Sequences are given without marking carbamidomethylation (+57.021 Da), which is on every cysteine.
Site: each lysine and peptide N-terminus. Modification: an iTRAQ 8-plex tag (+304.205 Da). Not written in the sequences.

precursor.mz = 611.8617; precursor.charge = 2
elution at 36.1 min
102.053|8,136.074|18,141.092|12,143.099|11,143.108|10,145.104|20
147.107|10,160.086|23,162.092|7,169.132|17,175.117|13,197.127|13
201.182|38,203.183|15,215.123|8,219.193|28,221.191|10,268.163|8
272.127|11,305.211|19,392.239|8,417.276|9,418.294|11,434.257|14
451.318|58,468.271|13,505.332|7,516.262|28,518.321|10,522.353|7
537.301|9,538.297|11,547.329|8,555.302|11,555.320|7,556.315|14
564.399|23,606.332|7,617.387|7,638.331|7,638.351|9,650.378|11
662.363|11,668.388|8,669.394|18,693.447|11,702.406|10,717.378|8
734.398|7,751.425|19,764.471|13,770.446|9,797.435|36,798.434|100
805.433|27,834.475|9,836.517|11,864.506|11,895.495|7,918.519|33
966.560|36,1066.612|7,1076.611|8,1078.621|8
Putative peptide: LAQFIGNR (probable)
Modifications: only the fixed ones | Molecular formula: C48[13C]7H91N16[15N]O14 | Cleavages seen: 5 of 7 | Source protein: Nucleolar protein 56 (Nop56, Q9D6Z1) | Position in protein: 213-220 | Taxon: Mus musculus | Neutral mass: 1221.709 Da | Order not shown by the fragments: I5-N7
Peak labels: 175.117 [y1 +R], 606.332 [y5], 734.398 [y6 +Q], 805.433 [y7 +A], 418.294 [b1 +L], 617.387 [b3 +AQ], 764.471 [b4 +F], 717.378 [y6-NH3], 305.211 [cleaved tag]

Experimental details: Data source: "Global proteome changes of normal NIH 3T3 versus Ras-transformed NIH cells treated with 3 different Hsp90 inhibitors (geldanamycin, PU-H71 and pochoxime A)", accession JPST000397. Sampled organism(s): Mus musculus. Digestion enzyme: trypsin. The spectra were recorded on TripleTOF 5600.